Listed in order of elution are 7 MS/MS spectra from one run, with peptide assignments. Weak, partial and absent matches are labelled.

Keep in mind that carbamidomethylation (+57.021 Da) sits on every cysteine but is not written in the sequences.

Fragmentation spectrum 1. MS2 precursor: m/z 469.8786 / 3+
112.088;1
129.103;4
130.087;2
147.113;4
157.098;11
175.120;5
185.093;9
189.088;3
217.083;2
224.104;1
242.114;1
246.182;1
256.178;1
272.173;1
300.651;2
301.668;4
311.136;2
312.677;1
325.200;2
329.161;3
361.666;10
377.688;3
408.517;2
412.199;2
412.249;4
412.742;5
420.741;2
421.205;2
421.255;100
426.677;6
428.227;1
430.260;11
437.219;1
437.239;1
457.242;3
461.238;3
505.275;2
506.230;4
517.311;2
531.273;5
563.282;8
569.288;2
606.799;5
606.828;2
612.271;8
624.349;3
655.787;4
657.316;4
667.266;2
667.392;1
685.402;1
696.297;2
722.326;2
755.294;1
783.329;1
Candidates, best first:
#1 PSPDERES[Phospho]PSVK (prob. 95%)
PTMs: phosphorylation on S8 | Precursor error: +4.3 ppm | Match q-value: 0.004 | Protein: Myocyte-specific enhancer factor 2C (MEF2C, Q06413) | Neutral mass: 1406.614 Da
Annotation: Imm-R-NH3 112.088, y1-H2O 129.103, y1-NH3 130.087, y1 147.113, a2 157.098, b2 185.093, y2 246.182, y10+++ 408.517, parent-H3PO4+++ 437.219, y8-H3PO4++ 457.242, y8++ 506.230, y10-H3PO4++ 563.282, y11-H3PO4++ 606.799, y10++ 612.271, y11++ 655.787

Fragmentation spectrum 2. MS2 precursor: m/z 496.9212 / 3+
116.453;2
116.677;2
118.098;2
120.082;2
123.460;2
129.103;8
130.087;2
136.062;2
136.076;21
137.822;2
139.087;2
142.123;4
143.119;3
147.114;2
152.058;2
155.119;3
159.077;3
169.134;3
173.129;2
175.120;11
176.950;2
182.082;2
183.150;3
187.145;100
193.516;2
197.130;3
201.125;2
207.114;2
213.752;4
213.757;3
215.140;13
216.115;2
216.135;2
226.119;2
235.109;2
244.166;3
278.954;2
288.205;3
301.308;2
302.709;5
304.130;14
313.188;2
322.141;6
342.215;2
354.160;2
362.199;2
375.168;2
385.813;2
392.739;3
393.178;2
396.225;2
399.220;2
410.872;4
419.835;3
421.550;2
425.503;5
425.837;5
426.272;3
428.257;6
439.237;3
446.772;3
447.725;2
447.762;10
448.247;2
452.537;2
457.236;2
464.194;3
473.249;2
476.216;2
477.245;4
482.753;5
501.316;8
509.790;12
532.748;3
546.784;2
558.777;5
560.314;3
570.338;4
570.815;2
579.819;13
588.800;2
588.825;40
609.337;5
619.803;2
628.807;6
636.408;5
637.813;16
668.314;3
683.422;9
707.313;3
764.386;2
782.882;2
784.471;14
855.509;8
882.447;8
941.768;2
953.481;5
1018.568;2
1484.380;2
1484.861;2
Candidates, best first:
#1 TIGTYATLS[Phospho]PTKR (prob. 99%)
PTMs: phosphorylation on S9 | Precursor error: +2.2 ppm | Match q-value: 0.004 | Protein: Catenin delta-2 (CTNND2, Q9UQB3) | Neutral mass: 1487.742 Da
Annotation: Imm-Y 136.076, internal GT 159.077, y1 175.120, a2 187.145, b2-H2O 197.130, internal YA-CO 207.114, b2 215.140, internal YA 235.109, a3 244.166, internal GTY-H2O 304.130, internal GTY 322.141, y6-H3PO4++ 342.215, y7-H3PO4++ 392.739, internal GTYA 393.178, y8-H3PO4++ 428.257, y8++ 477.245, y4 501.316, y9-H3PO4++ 509.790, y9++ 558.777, y10-H3PO4++ 560.314, y5-H3PO4 570.338, y11-H3PO4++ 588.825, y11-H2O++ 628.807, y11++ 637.813, y5 668.314, y6-H3PO4 683.422, y7-H3PO4 784.471, y8-H3PO4 855.509, y7 882.447, y8 953.481, y9-H3PO4 1018.568

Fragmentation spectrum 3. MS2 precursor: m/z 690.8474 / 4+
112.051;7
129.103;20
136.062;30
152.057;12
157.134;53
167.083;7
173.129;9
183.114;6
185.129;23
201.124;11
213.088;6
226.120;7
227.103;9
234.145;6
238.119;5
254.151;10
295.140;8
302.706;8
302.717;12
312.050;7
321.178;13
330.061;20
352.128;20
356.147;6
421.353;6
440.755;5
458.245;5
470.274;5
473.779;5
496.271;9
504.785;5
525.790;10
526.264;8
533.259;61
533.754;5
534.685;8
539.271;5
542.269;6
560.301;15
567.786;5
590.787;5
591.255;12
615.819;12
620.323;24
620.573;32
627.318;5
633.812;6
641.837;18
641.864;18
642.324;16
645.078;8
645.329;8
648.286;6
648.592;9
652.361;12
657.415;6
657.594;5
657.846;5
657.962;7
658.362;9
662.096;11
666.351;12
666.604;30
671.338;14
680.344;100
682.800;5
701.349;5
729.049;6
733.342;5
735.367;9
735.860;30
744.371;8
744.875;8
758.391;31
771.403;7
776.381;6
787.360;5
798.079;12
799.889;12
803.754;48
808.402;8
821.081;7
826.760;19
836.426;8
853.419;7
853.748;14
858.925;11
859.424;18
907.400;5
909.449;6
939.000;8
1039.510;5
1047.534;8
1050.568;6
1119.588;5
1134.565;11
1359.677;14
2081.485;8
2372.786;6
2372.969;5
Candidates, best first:
#1 ALS[Phospho]PQRPLTTQQPQSGTLKDPDSSK (prob. 99%)
PTMs: phosphorylation on S3 | Precursor error: +4.1 ppm | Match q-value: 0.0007 | Protein: Synapsin-2 (SYN2, Q92777) | Neutral mass: 2759.360 Da
Annotation: y1-H2O 129.103, a2 157.134, b2 185.129, internal DP 213.088, internal PQ 226.120, y2 234.145, b3-H3PO4 254.151, y3 321.178, b3 352.128, b9-H3PO4++ 473.779, y5 533.259, y15+++ 539.271, y11++ 567.786, y6 648.286, b12-H3PO4++ 652.361, parent-H3PO4++++ 666.351, parent-H3PO4++++ iso1 666.604, y13-H2O++ 671.338, y13++ 680.344, b12++ 701.349, b6 733.342, y14-H2O++ 735.367, y14-NH3++ 735.860, y14++ 744.371, y14++ iso1 744.875, y21+++ 771.403, y7 776.381, y15-NH3++ 799.889, y22+++ 803.754, y15++ 808.402, y16++ 858.925, y23+++ 859.424, y17++ 909.449, y10 1047.534, y11 1134.565, y13 1359.677

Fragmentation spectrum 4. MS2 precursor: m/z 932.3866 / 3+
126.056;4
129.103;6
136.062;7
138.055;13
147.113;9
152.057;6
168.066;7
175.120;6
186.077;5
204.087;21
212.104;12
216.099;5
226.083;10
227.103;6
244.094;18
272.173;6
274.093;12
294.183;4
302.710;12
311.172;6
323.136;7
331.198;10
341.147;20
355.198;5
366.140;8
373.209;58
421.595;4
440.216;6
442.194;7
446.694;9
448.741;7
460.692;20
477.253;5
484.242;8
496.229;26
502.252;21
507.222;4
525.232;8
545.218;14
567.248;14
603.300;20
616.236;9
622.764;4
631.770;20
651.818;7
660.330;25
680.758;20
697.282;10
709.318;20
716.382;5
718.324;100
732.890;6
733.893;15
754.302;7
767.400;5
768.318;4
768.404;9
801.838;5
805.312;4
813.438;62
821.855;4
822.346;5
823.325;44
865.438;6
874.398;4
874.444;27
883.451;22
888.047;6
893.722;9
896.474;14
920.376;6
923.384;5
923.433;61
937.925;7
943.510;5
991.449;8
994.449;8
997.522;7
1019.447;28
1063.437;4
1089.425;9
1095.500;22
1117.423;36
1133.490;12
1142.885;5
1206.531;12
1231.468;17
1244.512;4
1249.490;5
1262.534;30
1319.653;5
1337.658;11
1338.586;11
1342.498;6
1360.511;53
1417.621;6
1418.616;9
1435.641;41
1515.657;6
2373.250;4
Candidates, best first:
#1 VT[Phospho]N[Deamidated]HEDGSPVNEPNETT[Phospho]PLTEPEK (prob. 90%)
PTMs: phosphorylation on T2, deamidation on N3 and phosphorylation on T17 | Precursor error: +4.3 ppm | Protein: Neural cell adhesion molecule 2 (NCAM2, O15394) | Neutral mass: 2794.138 Da
Annotation: y1-H2O 129.103, y1 147.113, internal PN 212.104, internal NE-CO 216.099, internal NE-H2O 226.083, internal EP 227.103, internal NE 244.094, internal PVN 311.172, internal NEP-H2O 323.136, internal NEP 341.147, y3-H2O 355.198, y3 373.209, internal PVNE 440.216, internal PNET 442.194, y8-H3PO4++ 448.741, b9-H3PO4++ 460.692, y4-H2O 484.242, y4 502.252, b11-H3PO4++ 567.248, y5 603.300, b11++ 616.236, b12-H3PO4++ 631.770, b12++ 680.758, y12-H2O++ 709.318, y6 716.382, y12++ 718.324, b15-H3PO4++ 801.838, y7 813.438, b8-H3PO4 823.325, y8-H3PO4 896.474, b9-H3PO4 920.376, y16++ 937.925, y8 994.449, y9-H3PO4 997.522, b10-H3PO4 1019.447, a10 1089.425, y9 1095.500, b10 1117.423, b11-H3PO4 1133.490, y10-H2O 1206.531, b11 1231.468, b12-H3PO4 1262.534, y12-H3PO4 1337.658, y11 1338.586, b12-H2O 1342.498, b12 1360.511, y12-H2O 1417.621, y12-NH3 1418.616, y12 1435.641

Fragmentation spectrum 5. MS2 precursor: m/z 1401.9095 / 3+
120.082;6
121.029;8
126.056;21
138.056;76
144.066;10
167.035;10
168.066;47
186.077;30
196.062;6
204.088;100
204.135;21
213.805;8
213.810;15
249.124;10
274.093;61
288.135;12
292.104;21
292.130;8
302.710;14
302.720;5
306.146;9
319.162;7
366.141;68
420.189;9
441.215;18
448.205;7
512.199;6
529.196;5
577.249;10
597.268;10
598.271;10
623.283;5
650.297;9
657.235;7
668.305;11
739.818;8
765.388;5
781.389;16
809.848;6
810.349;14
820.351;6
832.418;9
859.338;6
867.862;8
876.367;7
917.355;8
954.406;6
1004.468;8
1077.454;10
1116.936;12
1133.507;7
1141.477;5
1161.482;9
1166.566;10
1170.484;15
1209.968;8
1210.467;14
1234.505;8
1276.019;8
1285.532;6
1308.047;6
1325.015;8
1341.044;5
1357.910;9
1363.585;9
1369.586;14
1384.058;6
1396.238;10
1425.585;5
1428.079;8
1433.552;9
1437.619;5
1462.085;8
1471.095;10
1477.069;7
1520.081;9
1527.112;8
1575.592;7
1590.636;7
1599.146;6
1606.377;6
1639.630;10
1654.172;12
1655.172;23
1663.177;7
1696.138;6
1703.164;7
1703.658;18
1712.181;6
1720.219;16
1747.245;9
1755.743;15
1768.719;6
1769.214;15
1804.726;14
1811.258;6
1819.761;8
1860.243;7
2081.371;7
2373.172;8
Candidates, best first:
#1 FTGYQAIQQQS[Phospho]SSETEGEGGN[Deamidated]TADASSEEEGDRVEEDGK (prob. 90%)
PTMs: phosphorylation on S11 and deamidation on N21 | Precursor error: +5.6 ppm | Protein: Hepatoma-derived growth factor-related protein 3 (HDGFL3, Q9Y3E1) | Neutral mass: 4202.707 Da
Annotation: Imm-F 120.082, y2 204.135, b2 249.124, b3-H2O 288.135, b3 306.146, y3 319.162, internal GYQA 420.189, y4 448.205, y5 577.249, b5 597.268, b6-H2O 650.297, b6 668.305, y13++ 739.818, b7 781.389, y15-H2O++ 809.848, y7 832.418, y16-NH3++ 867.862, y16++ 876.367, y9 1004.468, y10 1133.507, y22++ 1141.477, y24++ 1234.505, y25-H2O++ 1276.019, y26-NH3++ 1341.044, y27-H2O++ 1384.058, parent-NH3+++ 1396.238, y29-H3PO4++ 1471.095, y29++ 1520.081, y30-NH3++ 1575.592, y31-H3PO4++ 1599.146, y31-NH3++ 1639.630, y32-H3PO4++ 1663.177, y32-H2O++ 1703.164, y32-NH3++ 1703.658, y32++ 1712.181, y33++ 1768.719, y33++ iso1 1769.214

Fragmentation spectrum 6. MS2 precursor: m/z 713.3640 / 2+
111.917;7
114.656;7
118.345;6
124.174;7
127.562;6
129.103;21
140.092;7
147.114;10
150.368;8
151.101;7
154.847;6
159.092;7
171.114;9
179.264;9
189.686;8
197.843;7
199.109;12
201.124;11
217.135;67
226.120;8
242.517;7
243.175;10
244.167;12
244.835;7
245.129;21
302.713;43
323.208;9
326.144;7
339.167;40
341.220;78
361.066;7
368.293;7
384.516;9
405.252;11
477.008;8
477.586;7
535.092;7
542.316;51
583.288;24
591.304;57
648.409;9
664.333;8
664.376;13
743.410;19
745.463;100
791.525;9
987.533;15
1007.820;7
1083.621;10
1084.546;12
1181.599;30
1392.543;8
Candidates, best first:
#1 PFPTGT[Phospho]PPPLPPK (prob. 80%)
#2 PFPT[Phospho]GTPPPLPPK (prob. 20%)
Too few site-determining ions to place the modification firmly.
Protein: SH3-containing GRB2-like protein 3-interacting protein 1 (SGIP1, Q9BQI5) | Neutral mass: 1424.713 Da
Annotation, taking the likeliest candidate: y1-H2O 129.103, y1 147.114, internal PT-CO 171.114, internal PT 199.109, a2 217.135, y2 244.167, b2 245.129, y3-H2O 323.208, y3 341.220, internal PPPL 405.252, y11-H3PO4++ 542.316, b6-H3PO4 583.288, y11++ 591.304, y6 648.409, parent-H3PO4++ 664.376, y7 745.463, b10-H3PO4 987.533, y11-H3PO4 1083.621, y10 1084.546, y11 1181.599

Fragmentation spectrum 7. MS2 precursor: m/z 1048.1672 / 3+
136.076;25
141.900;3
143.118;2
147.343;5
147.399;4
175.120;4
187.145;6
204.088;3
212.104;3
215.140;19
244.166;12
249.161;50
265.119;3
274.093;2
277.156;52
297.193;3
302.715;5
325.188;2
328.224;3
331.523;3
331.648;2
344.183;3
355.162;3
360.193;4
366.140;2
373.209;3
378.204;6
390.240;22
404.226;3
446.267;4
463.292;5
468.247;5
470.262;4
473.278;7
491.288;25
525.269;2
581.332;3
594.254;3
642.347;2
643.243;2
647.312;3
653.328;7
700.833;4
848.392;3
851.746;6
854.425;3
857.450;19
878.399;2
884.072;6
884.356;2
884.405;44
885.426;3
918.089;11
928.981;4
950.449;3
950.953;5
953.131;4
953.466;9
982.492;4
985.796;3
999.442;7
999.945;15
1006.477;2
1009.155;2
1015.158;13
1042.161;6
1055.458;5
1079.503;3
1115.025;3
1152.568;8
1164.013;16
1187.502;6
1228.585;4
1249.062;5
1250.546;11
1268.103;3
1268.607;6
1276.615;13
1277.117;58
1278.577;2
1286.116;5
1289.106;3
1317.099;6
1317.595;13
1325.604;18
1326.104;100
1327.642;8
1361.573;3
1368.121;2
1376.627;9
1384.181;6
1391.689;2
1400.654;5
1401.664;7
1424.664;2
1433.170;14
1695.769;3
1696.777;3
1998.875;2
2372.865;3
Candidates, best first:
#1 YILTPGGLAEQPGQ[Deamidated]AEHQPES[Phospho]PLNETQR with an M+1 precursor (prob. 40%)
#2 YILTPGGLAEQPGQAEHQ[Deamidated]PES[Phospho]PLNETQR with an M+1 precursor (prob. 30%)
#3 YILTPGGLAEQ[Deamidated]PGQAEHQPES[Phospho]PLNETQR with an M+1 precursor (prob. 20%)
Protein: Tyrosine-protein kinase receptor TYRO3 (TYRO3, Q06418) | Neutral mass: 3141.480 Da (M+1 peak)
Annotation, taking the likeliest candidate: Imm-Y 136.076, y1 175.120, internal LT-CO 187.145, internal PGG 212.104, internal LT 215.140, a2 249.161, b2 277.156, internal PLN 325.188, internal ILT 328.224, internal EQP 355.162, b3 390.240, y3 404.226, a4 463.292, b4-H2O 473.278, b4 491.288, internal PGGLAE 525.269, y5 647.312, y7 857.450, y25+++ 918.089, y17-H3PO4++ 950.953, y17++ 999.945, parent-H3PO4+++ 1015.158, parent-NH3+++ 1042.161, y18-NH3++ 1055.458, y19-H3PO4++ 1079.503, y20-H3PO4++ 1115.025, y10-H3PO4 1152.568, y20++ 1164.013, y23-H3PO4++ 1228.585, y22++ 1249.062, y10 1250.546, y24-H3PO4++ 1277.117, y24-H2O++ 1317.099, y24-NH3++ 1317.595, y24++ 1326.104, y25-H3PO4++ 1327.642, y11-NH3 1361.573, y25-NH3++ 1368.121, y25++ 1376.627, y26-H3PO4++ 1384.181, y26-NH3++ 1424.664, y26++ 1433.170, y17 1998.875

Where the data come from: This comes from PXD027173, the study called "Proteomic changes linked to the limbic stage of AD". Derived from Homo sapiens. Cryostat sections lysed in SDS/DTT, alkylated, ethanol precipitated; lysines chemically acetylated with NAS-d3 for global/acetylome, or Fe(III)-IMAC phosphopeptide enrichment; tryptic digestion; nanoLC C18 on Q Exactive HF-X, top20 or top15 DDA. Recorded for this sample: material: brain tissue, perirhinal cortex; clinical group: Alzheimer's disease (Braak stage III-IV); extract: Fe(III)-IMAC phosphopeptide enrichment. Proteins were digested with trypsin. Note that fragmentation was by HCD.